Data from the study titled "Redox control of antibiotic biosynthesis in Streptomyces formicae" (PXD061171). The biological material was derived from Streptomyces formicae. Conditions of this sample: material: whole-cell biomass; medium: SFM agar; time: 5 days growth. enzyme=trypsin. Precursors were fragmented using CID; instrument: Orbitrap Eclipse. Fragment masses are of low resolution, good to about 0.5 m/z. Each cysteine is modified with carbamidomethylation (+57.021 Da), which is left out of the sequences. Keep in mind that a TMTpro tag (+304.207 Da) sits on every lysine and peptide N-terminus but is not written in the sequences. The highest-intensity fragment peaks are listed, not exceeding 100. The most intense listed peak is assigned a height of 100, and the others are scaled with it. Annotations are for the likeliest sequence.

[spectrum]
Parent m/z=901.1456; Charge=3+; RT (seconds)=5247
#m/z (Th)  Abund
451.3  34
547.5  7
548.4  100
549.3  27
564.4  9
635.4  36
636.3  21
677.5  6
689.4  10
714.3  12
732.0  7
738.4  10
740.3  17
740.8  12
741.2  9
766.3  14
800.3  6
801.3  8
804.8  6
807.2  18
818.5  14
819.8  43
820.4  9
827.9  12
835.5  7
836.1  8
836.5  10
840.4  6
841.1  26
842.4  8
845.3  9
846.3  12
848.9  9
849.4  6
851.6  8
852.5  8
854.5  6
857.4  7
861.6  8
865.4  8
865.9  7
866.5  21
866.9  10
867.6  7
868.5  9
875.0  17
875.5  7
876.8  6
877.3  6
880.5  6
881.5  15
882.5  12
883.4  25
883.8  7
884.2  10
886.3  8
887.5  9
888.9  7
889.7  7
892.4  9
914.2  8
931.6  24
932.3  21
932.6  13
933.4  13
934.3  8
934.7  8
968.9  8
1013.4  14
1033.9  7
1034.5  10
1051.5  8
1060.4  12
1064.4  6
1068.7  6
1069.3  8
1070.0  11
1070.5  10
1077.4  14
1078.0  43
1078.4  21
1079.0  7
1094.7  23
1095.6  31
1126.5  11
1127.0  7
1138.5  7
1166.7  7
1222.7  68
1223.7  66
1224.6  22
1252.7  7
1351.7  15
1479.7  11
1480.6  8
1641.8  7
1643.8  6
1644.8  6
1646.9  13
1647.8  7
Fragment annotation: y1+ (451.3) | y2+ (548.4) | y2+ iso1 (549.3) | y3+ (635.4) | b4+ (689.4) | y11++ (740.3) | y4+ (766.3) | b5+ (818.5) | b13++ (854.5) | y5+ (881.5) | y13++ (886.3) | b6+ (931.6) | b16++ (1033.9) | y7+ (1051.5) | b17++ (1078.0) | b7+ (1094.7) | b18++ (1126.5) | y8+ (1138.5) | b8+ (1222.7) | b8+ iso1 (1223.7) | y11+ (1479.7) | y11+ iso1 (1480.6)
Top candidate: TGLIEIYQPDESGLDMSPK 99%
Formula: C107[13C]14H195N23[15N]4O39S | Calculated mass: 2700.4177 Da | Stretches of unproven order: T1-I4, P9-E11